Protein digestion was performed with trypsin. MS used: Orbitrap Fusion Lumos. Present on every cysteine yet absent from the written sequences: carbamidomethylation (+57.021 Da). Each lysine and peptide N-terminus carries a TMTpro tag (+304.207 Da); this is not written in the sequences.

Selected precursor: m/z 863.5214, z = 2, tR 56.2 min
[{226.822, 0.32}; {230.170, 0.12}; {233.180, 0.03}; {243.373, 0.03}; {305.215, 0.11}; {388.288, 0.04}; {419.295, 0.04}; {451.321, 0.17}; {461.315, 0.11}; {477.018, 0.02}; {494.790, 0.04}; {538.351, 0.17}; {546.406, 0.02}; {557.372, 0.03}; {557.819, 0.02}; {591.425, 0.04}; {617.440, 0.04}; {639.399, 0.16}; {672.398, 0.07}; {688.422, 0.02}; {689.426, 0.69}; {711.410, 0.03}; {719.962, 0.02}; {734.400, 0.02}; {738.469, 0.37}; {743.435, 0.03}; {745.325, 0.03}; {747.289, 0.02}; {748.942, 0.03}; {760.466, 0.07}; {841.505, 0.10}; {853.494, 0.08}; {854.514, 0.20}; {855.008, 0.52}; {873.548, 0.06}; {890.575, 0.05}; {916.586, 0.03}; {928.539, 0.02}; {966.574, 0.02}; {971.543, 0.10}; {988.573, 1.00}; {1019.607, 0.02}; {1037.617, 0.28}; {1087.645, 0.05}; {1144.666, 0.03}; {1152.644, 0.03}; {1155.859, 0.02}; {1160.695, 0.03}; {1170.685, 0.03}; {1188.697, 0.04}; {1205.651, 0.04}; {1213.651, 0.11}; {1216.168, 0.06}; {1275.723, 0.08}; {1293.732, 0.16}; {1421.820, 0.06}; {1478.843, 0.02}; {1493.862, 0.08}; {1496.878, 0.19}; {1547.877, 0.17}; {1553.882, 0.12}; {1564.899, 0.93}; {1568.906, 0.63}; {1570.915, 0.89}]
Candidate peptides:
#1 RIDAIDVTSK - 99%
Mods: only the fixed ones
Molecular formula: C63[13C]14H134N16[15N]4O23
Error: +0.0 ppm
Cleavages seen: 9 of 9
Order not shown by the fragments: none
Assignments: cleaved tag = 305.22 | y1 = 451.32 | b1 = 461.32 | b6²⁺ = 494.79 | y2 = 538.35 | a2 = 546.41 | b2-NH3 = 557.37 | y3 = 639.40 | b3-NH3 = 672.40 | b3 = 689.43 | y4 = 738.47 | b4-NH3 = 743.44 | b4 = 760.47 | y5 = 853.49 | prec-H2O²⁺ = 854.51 | prec-NH3²⁺ = 855.01 | b5 = 873.55 | y6 = 966.57 | b6-NH3 = 971.54 | b6 = 988.57 | y7-H2O = 1019.61 | y7 = 1037.62 | b7 = 1087.65 | y8 = 1152.64 | a8 = 1160.70 | b8-H2O = 1170.69 | b8 = 1188.70 | b9 = 1275.72